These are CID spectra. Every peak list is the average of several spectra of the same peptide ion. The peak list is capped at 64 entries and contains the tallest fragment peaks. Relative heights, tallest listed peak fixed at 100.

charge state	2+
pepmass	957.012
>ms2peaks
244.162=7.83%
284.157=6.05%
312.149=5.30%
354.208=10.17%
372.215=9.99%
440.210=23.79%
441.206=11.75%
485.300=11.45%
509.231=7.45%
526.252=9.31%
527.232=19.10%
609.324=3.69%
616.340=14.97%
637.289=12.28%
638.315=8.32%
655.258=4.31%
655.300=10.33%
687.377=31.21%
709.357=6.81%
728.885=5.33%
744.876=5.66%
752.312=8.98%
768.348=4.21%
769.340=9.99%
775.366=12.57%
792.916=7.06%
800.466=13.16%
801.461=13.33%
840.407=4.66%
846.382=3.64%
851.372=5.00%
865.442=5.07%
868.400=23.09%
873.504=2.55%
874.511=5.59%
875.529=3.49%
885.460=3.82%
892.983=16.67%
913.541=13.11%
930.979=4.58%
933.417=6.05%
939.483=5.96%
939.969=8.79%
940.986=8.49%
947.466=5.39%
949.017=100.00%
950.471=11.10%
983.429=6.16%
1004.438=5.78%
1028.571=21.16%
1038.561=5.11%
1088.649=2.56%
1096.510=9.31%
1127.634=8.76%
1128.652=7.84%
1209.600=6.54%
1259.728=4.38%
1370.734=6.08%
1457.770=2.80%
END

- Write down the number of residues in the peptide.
  A total of 17 residues.

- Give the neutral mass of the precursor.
  First m/z − 1.00728, then × 2: 1912.009 Da.

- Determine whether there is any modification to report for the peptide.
  No modifications to list.

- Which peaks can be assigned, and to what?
    244.162 y2
  312.149 b3-NH3
  354.208 y3-H2O
  372.215 y3
  440.210 b4-NH3
  441.206 b4-NH3 M+1
  485.300 y4
  526.252 b5-H2O
  527.232 b5-NH3
  616.340 y5
  655.300 b6-NH3
  687.377 y6
  728.885 y13++
  768.348 b7-H2O
  769.340 b7-NH3
  792.916 y14++
  800.466 y7
  801.461 y7 M+1
  868.400 b8-NH3
  892.983 y16++
  913.541 y8
  983.429 b9-NH3
  1028.571 y9
  1096.510 b10-NH3
  1127.634 y10
  1128.652 y10 M+1
  1209.600 b11-NH3

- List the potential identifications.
  QSLQSQNVDLLAMLQPK (confidence 0.99)

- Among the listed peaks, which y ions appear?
  y2, y3, y4, y5, y6, y7, y8, y9, y10, y13, y14 and y16.

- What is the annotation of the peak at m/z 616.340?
  The identity of the m/z 616.340 peak is y5: the last 5 residues (MLQPK), charge 1+.